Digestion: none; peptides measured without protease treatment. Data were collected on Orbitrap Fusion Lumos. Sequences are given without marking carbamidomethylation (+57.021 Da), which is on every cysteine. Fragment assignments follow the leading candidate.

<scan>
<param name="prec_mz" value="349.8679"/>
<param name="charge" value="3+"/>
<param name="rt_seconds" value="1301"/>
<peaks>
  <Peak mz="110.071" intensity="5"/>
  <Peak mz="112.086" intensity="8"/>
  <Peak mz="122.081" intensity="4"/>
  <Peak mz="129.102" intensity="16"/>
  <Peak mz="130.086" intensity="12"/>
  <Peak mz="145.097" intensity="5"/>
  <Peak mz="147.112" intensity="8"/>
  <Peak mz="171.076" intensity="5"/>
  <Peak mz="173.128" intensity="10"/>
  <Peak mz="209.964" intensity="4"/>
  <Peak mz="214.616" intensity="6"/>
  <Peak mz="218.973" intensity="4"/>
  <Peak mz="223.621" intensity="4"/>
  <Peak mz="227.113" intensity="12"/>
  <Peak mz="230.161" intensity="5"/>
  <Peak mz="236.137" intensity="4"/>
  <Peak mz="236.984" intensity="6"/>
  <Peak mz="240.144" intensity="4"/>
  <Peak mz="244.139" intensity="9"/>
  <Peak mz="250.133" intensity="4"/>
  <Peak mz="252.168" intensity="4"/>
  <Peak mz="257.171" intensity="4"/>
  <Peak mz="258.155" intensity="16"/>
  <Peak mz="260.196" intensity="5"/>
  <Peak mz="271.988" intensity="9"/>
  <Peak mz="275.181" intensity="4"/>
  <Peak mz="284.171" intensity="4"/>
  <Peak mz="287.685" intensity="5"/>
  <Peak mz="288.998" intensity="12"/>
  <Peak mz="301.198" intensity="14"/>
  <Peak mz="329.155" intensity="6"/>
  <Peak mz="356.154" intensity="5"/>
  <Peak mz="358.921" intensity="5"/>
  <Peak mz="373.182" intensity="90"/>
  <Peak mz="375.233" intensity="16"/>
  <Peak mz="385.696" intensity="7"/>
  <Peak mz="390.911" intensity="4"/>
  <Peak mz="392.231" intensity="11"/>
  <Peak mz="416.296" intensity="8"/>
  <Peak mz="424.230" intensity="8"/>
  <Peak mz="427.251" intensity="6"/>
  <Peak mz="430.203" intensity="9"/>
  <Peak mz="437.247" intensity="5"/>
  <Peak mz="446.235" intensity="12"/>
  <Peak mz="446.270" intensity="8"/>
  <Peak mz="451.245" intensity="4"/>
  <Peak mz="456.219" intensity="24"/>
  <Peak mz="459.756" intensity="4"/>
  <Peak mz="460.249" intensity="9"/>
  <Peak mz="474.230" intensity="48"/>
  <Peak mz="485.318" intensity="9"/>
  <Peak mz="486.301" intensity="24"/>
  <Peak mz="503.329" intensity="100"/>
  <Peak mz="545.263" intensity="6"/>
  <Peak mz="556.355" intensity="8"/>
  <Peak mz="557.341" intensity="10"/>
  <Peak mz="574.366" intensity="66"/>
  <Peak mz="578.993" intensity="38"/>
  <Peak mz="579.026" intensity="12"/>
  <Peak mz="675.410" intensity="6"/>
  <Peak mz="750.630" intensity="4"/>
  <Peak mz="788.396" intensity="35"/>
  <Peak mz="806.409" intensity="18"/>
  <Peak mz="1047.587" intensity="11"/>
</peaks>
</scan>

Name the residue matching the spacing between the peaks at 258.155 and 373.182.
Gap of 115.027 observed, consistent with residue mass 115.027 for aspartate (D).

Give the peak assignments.
147.112 = y1, 260.196 = y2, 416.296 = y3, 503.329 = y4, 252.168 = y4^2, 574.366 = y5, 287.685 = y5^2, 675.410 = y6, 258.155 = b2, 373.182 = b3, 474.230 = b4, 545.263 = b5, 788.396 = b7, 451.245 = b8^2, 129.102 = y1-H2O, 130.086 = y1-NH3, 485.318 = y4-H2O, 486.301 = y4-NH3, 556.355 = y5-H2O, 557.341 = y5-NH3, 437.247 = y8-H2O^2, 240.144 = b2-H2O, 356.154 = b3-NH3, 456.219 = b4-H2O, 385.696 = b7-H2O^2, 230.161 = a2, 446.235 = a4, 1047.587 = precursor, 244.139 = internal-SR, 112.086 = Imm-R-NH3

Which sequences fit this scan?
RTDTASRLK
Match confidence: high

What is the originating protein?
Nesprin-2 (SYNE2, Q8WXH0), residues 6208 to 6216.